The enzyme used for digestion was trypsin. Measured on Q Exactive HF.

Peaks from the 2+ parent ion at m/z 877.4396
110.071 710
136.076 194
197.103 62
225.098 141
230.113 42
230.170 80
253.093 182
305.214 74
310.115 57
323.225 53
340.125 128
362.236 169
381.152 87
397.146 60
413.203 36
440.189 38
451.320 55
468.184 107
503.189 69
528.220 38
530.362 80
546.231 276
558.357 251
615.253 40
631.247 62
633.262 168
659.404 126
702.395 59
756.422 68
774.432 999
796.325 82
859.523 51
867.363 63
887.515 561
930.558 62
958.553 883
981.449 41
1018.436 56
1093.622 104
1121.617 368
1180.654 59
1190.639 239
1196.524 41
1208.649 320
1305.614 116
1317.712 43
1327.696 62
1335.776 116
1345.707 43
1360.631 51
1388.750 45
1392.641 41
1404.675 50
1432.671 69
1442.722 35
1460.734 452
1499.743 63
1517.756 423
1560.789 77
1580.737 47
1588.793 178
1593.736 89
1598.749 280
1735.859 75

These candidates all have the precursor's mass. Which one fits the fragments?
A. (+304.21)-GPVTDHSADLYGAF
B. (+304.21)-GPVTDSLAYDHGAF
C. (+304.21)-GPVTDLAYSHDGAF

The answer is (+304.21)-GPVTDLAYSHDGAF, option C.

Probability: 99%
Peak assignments: y5 = 546.23 | y6 = 633.26 | y7 = 796.33 | y8 = 867.36 | y11 = 1196.52 | y13 = 1392.64 | b1 = 362.24 | b3 = 558.36 | b4 = 659.40 | b5 = 774.43 | b6 = 887.52 | b7 = 958.55 | b8 = 1121.62 | b9 = 1208.65 | b10 = 1345.71 | b11 = 1460.73 | b12 = 1517.76 | b13 = 1588.79 | y5-H2O = 528.22 | y6-H2O = 615.25 | b5-H2O = 756.42 | b9-H2O = 1190.64 | b10-H2O = 1327.70 | b11-H2O = 1442.72 | b12-H2O = 1499.74 | a3 = 530.36 | a6 = 859.52 | a7 = 930.56 | a8 = 1093.62 | a9 = 1180.65 | a10 = 1317.71 | a13 = 1560.79 | internal-SH-CO = 197.10 | internal-SH = 225.10 | internal-HD = 253.09 | internal-HDG = 310.12 | internal-SHD = 340.13 | internal-HDGA = 381.15 | internal-SHDG = 397.15 | internal-PVTD = 413.20 | internal-YSHD = 503.19 | imm H = 110.07 | imm Y = 136.08 | whole tag = 305.21